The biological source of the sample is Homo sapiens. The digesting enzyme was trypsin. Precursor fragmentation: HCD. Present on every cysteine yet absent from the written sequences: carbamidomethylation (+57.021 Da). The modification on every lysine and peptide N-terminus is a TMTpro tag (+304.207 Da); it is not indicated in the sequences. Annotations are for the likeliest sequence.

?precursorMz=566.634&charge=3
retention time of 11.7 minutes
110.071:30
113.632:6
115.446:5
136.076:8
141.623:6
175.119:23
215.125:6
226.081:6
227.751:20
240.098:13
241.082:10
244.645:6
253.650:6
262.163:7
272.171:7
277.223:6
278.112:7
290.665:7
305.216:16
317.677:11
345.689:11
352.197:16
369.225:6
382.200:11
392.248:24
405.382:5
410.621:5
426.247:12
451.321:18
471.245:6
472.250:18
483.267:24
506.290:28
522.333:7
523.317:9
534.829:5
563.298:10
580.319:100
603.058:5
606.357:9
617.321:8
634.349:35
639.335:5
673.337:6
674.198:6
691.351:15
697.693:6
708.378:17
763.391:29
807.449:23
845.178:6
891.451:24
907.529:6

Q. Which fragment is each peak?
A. 175.12: y1 +R, 272.17: y2 +P, 369.23: y3 +P, 426.25: y4 +G, 483.27: y5 +G, 580.32: y6 +P, 290.67: y6 2+, 708.38: y7 +Q, 807.45: y8 +V, 392.25: b1 +S, 506.29: b2 +N, 634.35: b3 +Q, 763.39: b4 +E, 891.45: b5 +Q, 352.20: y3-NH3, 563.30: y6-NH3, 691.35: y7-NH3, 617.32: b3-NH3, 606.36: a3, 305.22: intact tag

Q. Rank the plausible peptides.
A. SNQEQVQPGGPPR
Confidence: 99%

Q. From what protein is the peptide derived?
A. 3'-5' exoribonuclease HELZ2 (HELZ2, Q9BYK8), residues 2441 to 2453.

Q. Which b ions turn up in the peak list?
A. b1, b2, b3, b4 and b5.